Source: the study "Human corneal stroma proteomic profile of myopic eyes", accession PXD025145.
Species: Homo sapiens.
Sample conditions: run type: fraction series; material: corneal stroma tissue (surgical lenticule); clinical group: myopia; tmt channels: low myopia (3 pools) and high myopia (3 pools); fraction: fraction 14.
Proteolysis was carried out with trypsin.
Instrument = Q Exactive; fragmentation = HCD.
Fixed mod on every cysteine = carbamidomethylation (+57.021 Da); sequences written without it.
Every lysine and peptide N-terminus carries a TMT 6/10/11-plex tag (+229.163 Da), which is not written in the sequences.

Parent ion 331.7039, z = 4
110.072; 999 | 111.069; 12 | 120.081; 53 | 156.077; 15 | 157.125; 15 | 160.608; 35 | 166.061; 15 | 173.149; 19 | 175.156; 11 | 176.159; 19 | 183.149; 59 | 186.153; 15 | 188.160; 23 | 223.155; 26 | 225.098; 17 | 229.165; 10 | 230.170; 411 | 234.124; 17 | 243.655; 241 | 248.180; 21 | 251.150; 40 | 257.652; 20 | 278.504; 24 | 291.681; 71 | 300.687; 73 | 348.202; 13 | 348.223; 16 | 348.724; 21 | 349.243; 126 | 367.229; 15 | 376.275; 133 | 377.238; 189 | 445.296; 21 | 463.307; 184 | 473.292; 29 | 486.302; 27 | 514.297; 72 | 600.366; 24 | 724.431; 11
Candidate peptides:
1) FHPLHSK - 0.98
Elemental formula: C57[13C]8H100N14[15N]2O13; Calculated mass: 1322.7865 Da; Error: +0.0 ppm; Share of listed intensity explained: 80%; Bonds covered: 5 of 6; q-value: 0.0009; Source protein: Insulin-like growth factor-binding protein 3 (IGFBP3, P17936); Observed mass: 1322.786 Da; Stretches of unproven order: P3-L4
Fragment ions: {"110.072": "H immonium", "120.081": "F immonium", "223.155": "y(2)-H2O^2", "225.098": "int. HS", "230.170": "intact tag", "251.150": "int. LH", "257.652": "b(2)^2", "291.681": "y(3)-H2O^2", "300.687": "y(3)^2", "348.202": "int. HPL", "348.223": "y(4)-H2O^2", "349.243": "a(1)", "376.275": "y(1)", "377.238": "b(1)", "445.296": "y(2)-H2O", "463.307": "y(2)", "486.302": "a(2)", "514.297": "b(2)", "600.366": "y(3)", "724.431": "b(4)"}